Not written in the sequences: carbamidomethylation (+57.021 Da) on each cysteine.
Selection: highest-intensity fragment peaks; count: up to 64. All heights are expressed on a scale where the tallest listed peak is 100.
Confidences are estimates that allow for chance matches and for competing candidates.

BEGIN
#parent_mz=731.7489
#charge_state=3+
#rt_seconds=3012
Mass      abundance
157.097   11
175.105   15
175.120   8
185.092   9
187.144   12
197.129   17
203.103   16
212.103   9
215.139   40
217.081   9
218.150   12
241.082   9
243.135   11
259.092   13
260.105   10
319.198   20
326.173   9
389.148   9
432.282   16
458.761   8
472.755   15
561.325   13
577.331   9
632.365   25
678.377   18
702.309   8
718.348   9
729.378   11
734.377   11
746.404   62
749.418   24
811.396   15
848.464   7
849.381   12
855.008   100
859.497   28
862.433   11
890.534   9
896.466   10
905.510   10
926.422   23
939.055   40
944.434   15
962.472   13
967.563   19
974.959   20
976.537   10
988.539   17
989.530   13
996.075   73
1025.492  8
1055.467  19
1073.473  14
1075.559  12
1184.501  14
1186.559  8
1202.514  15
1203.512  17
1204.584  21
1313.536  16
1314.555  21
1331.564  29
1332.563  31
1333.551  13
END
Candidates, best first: {"TTGGPAPVVRPAIAGVATTTSLR": "99%"}
Theoretical neutral mass: 2192.2277 Da
Share of listed intensity explained: 34%
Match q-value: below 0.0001
Protein: Nascent polypeptide-associated complex subunit alpha, muscle-specific form (Naca, P70670)
Organism: Mus musculus
Neutral mass: 2192.225 Da
Residues the ladder does not order: P7-I13, G15-V16, T20-L22
Fragment assignments: {"855.01": "y17++", "996.08": "y21++", "939.06": "y19++", "859.50": "b19++", "749.42": "y7", "967.56": "y20++", "678.38": "y6", "203.10": "b2", "175.11": "a2", "905.51": "y9", "976.54": "y10", "185.09": "b2-H2O", "890.53": "y18++", "212.10": "internal GGP", "577.33": "y5", "175.12": "y1"}
Probably co-isolated: ELTERAEDEEEINAELTAK, charge 3, m/z 730.69; its peaks: y2 218.15, b2 243.14, y3 319.20, y4 432.28, y5 561.33, y6 632.37, y7 746.40, b8 944.43, y9 988.54, b9 1073.47, b10 1202.51, b11 1331.56

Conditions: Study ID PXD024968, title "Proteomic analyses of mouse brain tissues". Organism of origin: Mus musculus. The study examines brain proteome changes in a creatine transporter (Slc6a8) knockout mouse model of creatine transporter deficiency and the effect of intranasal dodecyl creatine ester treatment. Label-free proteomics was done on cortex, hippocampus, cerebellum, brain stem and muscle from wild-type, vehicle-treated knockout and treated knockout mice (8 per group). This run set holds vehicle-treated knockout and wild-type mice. The peptides result from digestion with trypsin. Acquisition details: instrument Q Exactive HF, fragmentation HCD.